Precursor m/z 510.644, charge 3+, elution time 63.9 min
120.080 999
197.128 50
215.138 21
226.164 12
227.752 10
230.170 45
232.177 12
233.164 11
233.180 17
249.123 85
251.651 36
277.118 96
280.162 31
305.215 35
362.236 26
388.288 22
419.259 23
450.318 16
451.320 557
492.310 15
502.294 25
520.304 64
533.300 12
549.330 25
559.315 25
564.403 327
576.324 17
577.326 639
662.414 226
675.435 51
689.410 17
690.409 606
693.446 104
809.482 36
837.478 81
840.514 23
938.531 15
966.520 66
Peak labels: 451.320 [y1] | 226.164 [y1 2+] | 564.403 [y2] | 693.446 [y3] | 840.514 [y4] | 362.236 [b1] | 419.259 [b2] | 520.304 [b3] | 577.326 [b4] | 690.409 [b5] | 837.478 [b6] | 966.520 [b7] | 675.435 [y3-H2O] | 502.294 [b3-H2O] | 559.315 [b4-H2O] | 492.310 [a3] | 549.330 [a4] | 662.414 [a5] | 809.482 [a6] | 938.531 [a7] | 249.123 [internal FE-CO] | 277.118 [internal FE] | 120.080 [imm. F] | 305.215 [intact tag]
Top candidate: (tmtpro)-GGTGLFELK(tmtpro)
Conf.: 99%
Cleavages seen: 8 of 8
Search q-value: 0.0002
Taxon: Homo sapiens
Precursor neutral mass: 1528.910 Da

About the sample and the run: The material is from Homo sapiens. The sample: material: cells. The protein sample was treated with trypsin for digestion. The method of fragmentation was HCD.